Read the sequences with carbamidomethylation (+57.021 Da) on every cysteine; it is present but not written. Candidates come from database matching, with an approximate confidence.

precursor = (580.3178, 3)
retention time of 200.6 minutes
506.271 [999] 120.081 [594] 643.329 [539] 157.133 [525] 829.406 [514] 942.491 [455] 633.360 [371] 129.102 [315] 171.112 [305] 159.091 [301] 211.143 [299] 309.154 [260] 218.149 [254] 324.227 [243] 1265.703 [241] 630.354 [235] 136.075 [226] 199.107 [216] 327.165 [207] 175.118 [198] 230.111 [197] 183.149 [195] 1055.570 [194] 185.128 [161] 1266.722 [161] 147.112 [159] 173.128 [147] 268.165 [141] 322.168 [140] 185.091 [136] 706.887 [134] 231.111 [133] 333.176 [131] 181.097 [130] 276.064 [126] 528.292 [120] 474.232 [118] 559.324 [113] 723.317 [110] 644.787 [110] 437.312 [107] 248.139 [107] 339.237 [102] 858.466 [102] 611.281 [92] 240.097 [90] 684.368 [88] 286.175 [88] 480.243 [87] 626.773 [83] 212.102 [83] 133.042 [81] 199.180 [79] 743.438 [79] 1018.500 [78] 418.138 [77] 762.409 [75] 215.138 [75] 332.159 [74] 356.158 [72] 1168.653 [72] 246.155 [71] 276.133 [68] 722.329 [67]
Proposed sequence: PTQFPLILWHPYAR
Assignment confidence: very strong
Monoisotopic mass: 1737.9355 Da; Precursor error: -2.3 ppm; Share of listed intensity explained: 65%; Precursor neutral mass: 1737.932 Da; Residues the ladder does not order: P1-T2, P11-Y12
Ions assigned: 120.081 (F immonium); 136.075 (Y immonium); 159.091 (W immonium); 171.112 (a(2)); 175.118 (y(1)); 181.097 (b(2)-H2O); 183.149 (PL-CO internal); 199.107 (b(2)); 211.143 (PL internal); 212.102 (TQ-H2O internal); 230.111 (TQ internal); 246.155 (y(2)); 248.139 (QF-CO internal); 276.133 (QF internal); 309.154 (b(3)-H2O); 322.168 (y(5)++); 324.227 (PLI internal); 327.165 (b(3)); 332.159 (PYA internal); 437.312 (PLIL internal); 474.232 (b(4)); 506.271 (y(4)); 528.292 (y(8)++); 633.360 (y(10)++); 643.329 (y(5)); 684.368 (b(6)); 706.887 (y(11)++); 762.409 (y(12)-NH3++); 829.406 (y(6)); 942.491 (y(7)); 1055.570 (y(8)); 1168.653 (y(9)); 1265.703 (y(10))

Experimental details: The analysed material came from Homo sapiens. Conditions of this sample: material: glioblastoma cell line cells. The fragments were produced by HCD.